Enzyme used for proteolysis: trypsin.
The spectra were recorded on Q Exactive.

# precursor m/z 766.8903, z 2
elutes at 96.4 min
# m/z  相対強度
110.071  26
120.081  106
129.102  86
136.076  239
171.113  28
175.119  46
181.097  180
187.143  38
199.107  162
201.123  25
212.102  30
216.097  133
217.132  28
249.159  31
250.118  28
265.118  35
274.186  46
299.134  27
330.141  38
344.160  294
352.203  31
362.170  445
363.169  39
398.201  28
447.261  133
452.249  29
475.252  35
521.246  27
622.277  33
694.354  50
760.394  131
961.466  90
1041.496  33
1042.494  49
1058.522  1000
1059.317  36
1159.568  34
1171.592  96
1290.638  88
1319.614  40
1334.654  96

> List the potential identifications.
PTYLPNSPYPEVR
Conf.: 99%

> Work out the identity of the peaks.
1058.522  y9
362.170  b3
344.160  b3-H2O
136.076  imm Y
181.097  b2-H2O
199.107  b2
447.261  a4
760.394  y6
1171.592  y10
1334.654  y11
961.466  y8
175.119  y1
274.186  y2
475.252  b4
265.118  internal TY
1041.496  y9-NH3
212.102  internal PN
171.113  a2
521.246  y9-NH3++
299.134  internal PNS

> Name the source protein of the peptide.
Oligopeptide transporter 1 (OPT1, P40897), residues 79 to 91.

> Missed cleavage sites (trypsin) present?
No missed sites.

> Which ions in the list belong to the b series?
b2, b3 and b4.

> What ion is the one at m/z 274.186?
That peak, m/z 274.186, is y2: the last 2 residues (VR), charge 1+.